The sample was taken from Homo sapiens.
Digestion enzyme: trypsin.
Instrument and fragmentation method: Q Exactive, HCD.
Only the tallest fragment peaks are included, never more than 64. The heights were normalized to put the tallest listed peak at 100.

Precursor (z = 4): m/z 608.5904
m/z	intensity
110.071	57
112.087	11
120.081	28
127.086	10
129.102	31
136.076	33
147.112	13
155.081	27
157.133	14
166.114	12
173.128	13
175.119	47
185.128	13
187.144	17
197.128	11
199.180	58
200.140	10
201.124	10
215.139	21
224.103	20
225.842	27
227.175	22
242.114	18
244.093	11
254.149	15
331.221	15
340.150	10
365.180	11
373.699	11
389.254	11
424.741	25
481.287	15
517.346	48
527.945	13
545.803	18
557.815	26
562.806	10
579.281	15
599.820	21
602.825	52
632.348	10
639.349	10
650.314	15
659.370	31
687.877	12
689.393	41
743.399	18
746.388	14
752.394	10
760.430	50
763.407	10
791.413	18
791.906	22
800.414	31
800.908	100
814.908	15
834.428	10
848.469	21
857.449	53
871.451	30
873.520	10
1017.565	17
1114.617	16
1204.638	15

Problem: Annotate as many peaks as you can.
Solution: 147.112: y1, 517.346: y4, 689.393: y6, 760.430: y7, 254.149: y7^3, 873.520: y8, 1017.565: y10, 1114.617: y11, 557.815: y11^2, 185.128: b2, 848.469: b7, 424.741: b7^2, 481.287: b8^2, 545.803: b9^2, 1204.638: b10, 602.825: b10^2, 659.370: b11^2, 129.102: y1-18, 743.399: y7-17, 157.133: a2, 224.103: int(PGS-18), 242.114: int(PGS), 244.093: int(AGD), 110.071: H immonium, 112.087: R-17 immonium

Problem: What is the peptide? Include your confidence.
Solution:
  IAHRIQELENLPGSLAGDLRTK, 99%

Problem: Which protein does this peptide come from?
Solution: SWI/SNF-related matrix-associated actin-dependent regulator of chromatin subfamily A member 4 (SMARCA4, P51532), residues 378 to 399.

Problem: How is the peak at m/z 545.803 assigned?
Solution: m/z 545.803 represents b9^2, namely the first 9 residues (IAHRIQELE), charge 2+.